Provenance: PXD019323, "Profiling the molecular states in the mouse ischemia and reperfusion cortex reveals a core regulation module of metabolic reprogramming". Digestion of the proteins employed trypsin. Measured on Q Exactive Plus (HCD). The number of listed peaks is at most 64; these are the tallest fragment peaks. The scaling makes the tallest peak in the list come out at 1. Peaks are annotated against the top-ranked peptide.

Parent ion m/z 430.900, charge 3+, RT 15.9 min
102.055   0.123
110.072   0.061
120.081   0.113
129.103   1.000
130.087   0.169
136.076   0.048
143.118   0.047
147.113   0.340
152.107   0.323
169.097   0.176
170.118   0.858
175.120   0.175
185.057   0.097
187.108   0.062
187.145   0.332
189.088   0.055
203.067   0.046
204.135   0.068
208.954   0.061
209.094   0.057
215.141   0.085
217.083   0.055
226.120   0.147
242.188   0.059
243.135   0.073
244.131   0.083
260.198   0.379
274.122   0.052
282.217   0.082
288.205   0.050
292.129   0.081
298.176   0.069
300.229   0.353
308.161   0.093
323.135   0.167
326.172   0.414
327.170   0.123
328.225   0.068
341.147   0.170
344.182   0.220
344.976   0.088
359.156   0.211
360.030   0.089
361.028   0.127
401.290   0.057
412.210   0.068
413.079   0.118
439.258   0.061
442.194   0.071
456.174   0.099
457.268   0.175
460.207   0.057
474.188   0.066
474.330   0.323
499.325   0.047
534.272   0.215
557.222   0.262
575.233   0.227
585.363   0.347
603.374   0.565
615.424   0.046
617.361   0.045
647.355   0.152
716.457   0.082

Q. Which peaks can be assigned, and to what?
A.
129.103 → y1-H2O+
603.374 → y4+
326.172 → int(TIE-H2O)
260.198 → y2+
585.363 → y4-H2O+
147.113 → y1+
474.330 → y3+
557.222 → b5-H2O+
575.233 → b5+
344.182 → int(TIE)
359.156 → b3+
457.268 → int(IEK(hib))
341.147 → b3-H2O+
130.087 → y1-NH3+
102.055 → imm. E
456.174 → b4-H2O+
716.457 → y5+
474.188 → b4+
439.258 → int(IEK(hib)-H2O)
242.188 → y2-H2O+
460.207 → int(DKDT)
203.067 → a2+

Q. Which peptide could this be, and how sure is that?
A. DDKDTIEK(hib)LK
Reliability: 90%

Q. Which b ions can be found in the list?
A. b3, b4 and b5.

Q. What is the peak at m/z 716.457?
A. m/z 716.457 corresponds to y5+, i.e. the last 5 residues (IEKLK), charge 1+.